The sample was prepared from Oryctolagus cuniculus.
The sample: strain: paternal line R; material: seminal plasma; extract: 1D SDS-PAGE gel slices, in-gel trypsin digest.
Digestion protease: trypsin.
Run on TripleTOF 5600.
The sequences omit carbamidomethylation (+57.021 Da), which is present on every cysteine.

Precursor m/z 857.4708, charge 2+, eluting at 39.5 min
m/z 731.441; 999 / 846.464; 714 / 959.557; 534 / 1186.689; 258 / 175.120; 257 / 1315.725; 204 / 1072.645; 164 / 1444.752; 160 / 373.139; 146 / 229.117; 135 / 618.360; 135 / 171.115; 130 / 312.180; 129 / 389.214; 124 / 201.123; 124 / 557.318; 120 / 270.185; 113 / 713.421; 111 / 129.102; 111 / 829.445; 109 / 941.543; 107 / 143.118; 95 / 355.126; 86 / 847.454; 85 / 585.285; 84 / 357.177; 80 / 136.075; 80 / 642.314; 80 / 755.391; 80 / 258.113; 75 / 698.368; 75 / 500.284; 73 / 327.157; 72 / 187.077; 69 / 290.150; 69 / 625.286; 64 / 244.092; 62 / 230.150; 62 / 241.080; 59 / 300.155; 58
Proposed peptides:
  GIVEENILDLTKVDR, probability 99%
Chemical formula: C74H128N20O26; Error: -2.2 ppm; Matched intensity: 84%; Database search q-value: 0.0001; Precursor neutral mass: 1712.927 Da
Assignments:
  175.120 y_1
  290.150 y_2
  389.214 y_3
  618.360 y_5
  731.441 y_6
  846.464 y_7
  959.557 y_8
  1072.645 y_9
  1186.689 y_10
  1315.725 y_11
  1444.752 y_12
  171.115 b_2
  270.185 b_3
  642.314 b_6
  755.391 b_7
  500.284 y_4-NH3
  713.421 y_6-H2O
  829.445 y_7-NH3
  941.543 y_8-H2O
  625.286 b_6-NH3
  143.118 a_2
  201.123 int. VE-CO
  229.117 int. VE
  230.150 int. TK
  244.092 int. EN
  355.126 int. EEN-H2O
  357.177 int. ENI
  373.139 int. EEN